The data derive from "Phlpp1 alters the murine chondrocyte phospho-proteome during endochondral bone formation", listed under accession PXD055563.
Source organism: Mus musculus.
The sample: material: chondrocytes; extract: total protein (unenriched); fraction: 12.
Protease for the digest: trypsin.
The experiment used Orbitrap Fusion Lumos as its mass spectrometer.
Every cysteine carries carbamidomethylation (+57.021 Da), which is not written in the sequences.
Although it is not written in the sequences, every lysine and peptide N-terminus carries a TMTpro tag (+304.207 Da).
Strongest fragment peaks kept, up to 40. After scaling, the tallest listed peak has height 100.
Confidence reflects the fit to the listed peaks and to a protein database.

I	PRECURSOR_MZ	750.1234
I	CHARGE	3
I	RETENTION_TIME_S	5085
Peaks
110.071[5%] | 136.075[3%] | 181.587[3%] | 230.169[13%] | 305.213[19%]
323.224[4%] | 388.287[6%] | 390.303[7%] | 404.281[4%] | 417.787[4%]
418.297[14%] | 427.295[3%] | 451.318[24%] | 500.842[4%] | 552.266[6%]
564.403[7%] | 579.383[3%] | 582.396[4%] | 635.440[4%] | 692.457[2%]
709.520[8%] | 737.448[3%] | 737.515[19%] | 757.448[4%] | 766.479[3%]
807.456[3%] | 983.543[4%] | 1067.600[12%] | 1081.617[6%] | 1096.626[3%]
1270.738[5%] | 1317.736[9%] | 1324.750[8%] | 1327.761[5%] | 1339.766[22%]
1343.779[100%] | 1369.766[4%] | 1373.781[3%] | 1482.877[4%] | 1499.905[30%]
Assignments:
tag ion	305.213
b2^2	417.787
y1	451.318
internal PPELD	552.266
y2	564.403
y3	635.440
a1	709.520
b1	737.515
y4	766.479
b9^2	807.456
y9	1317.736
b8	1482.877
Top hit: KPPPPELDMAIK (prob. 99%)
Monoisotopic mass: 2247.3482 Da
Precursor error: +0.1 ppm
Explained intensity: 28%
Bonds covered: 7 of 11
Protein's organism: Mus musculus
Precursor neutral mass: 2247.348 Da
Order not fixed by the main ion series: P4-D8